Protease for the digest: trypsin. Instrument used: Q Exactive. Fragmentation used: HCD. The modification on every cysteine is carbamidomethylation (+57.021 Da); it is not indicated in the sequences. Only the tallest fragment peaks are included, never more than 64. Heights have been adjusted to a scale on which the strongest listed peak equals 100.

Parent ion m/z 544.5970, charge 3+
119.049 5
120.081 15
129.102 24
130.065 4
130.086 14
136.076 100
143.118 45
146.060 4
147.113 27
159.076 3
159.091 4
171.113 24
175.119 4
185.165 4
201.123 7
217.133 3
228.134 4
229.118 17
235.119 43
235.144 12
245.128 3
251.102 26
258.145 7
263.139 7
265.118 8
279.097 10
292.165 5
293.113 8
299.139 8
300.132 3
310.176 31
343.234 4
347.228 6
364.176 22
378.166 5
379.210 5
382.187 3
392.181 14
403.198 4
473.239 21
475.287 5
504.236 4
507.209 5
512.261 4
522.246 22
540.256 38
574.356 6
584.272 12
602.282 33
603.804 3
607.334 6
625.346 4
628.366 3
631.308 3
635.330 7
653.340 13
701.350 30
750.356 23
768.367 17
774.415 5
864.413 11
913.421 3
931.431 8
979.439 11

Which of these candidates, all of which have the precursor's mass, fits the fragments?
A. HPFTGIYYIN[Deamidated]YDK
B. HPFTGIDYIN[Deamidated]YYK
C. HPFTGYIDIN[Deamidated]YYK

Option B, HPFTGIDYIN[Deamidated]YYK. Matched ions (b and y): 6 for A, 12 for B and 8 for C.

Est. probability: 0.98
Ion assignments: 120.08 [imm F]; 129.10 [y1-H2O]; 130.09 [y1-NH3]; 136.08 [imm Y]; 143.12 [internal GI-CO]; 147.11 [y1]; 159.08 [internal TG]; 171.11 [internal GI]; 201.12 [internal ID-CO]; 217.13 [internal PF-CO]; 229.12 [internal ID]; 235.12 [b2]; 245.13 [internal PF]; 251.10 [internal DY-CO]; 279.10 [internal DY]; 292.17 [y2-H2O]; 310.18 [y2]; 364.18 [b3-H2O]; 382.19 [b3]; 392.18 [internal IDY]; 403.20 [internal PFTG]; 473.24 [y3]; 507.21 [internal DYIN[Deamidated]]; 512.26 [a5]; 522.25 [b5-H2O]; 540.26 [b5]; 625.35 [a6]; 631.31 [internal PFTGID]; 635.33 [b6-H2O]; 653.34 [b6]; 701.35 [y5]; 750.36 [b7-H2O]; 768.37 [b7]; 864.41 [y6]; 913.42 [b8-H2O]; 931.43 [b8]; 979.44 [y7]